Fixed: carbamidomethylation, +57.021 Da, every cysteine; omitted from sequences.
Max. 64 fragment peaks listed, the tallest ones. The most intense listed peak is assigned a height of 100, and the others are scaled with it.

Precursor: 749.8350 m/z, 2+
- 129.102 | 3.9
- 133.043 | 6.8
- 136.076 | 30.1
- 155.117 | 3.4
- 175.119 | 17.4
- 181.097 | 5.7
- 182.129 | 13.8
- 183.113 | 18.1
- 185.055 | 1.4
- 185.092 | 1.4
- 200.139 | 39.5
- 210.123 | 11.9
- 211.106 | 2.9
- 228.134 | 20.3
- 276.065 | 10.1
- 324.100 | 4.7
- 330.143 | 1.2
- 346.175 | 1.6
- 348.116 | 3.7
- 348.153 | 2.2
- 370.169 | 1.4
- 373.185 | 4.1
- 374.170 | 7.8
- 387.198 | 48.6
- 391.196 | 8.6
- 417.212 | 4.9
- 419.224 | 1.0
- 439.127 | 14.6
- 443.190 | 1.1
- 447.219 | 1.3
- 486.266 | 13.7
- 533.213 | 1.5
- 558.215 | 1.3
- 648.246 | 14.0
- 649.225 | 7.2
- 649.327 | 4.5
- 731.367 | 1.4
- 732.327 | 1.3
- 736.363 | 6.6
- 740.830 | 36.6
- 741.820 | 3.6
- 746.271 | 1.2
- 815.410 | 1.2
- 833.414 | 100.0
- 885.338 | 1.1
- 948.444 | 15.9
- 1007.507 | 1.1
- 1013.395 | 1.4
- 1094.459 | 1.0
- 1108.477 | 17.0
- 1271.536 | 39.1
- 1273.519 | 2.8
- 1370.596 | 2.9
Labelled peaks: y1 +R at 175.119 | y3 +PD at 387.198 | y4 +V at 486.266 | y5 +Y at 649.327 | y6 +S at 736.363 | y7 +P at 833.414 | y7++ at 417.212 | y8 +D at 948.444 | y9 +C at 1108.477 | y10 +Y at 1271.536 | y11 +V at 1370.596 | b2 +QV at 228.134 | b3 +Y at 391.196 | b8 at 1013.395 | y3-NH3 at 370.169 | y7-H2O at 815.410 | b2-H2O at 210.123 | b2-NH3 at 211.106 | b3-H2O at 373.185 | b3-NH3 at 374.170 | b4-H2O at 533.213 | b5-H2O at 648.246 | b5-NH3 at 649.225 | b6-NH3 at 746.271 | b9-H2O at 1094.459 | a2 at 200.139 | p-H2O++ at 740.830 | internal PS at 185.092 | internal CD at 276.065 | internal YC at 324.100 | internal PSY-H2O at 330.143 | internal PSY at 348.153 | internal YCD at 439.127 | Imm-C(cam) at 133.043 | Imm-Y at 136.076
Best match: QVYCDPSYVPDR
P(correct): 0.99
Alternatives: nothing close
Precursor error: -0.3 ppm
Backbone bonds with an ion: 10 of 11
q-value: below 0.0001
Protein: Rab GDP dissociation inhibitor (NEZAVI_LOCUS9817, A0A9P0MPW0)
Protein's organism: Nezara viridula

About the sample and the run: Sample from Nezara viridula. The peptides result from digestion with trypsin. Measured on Q Exactive Plus.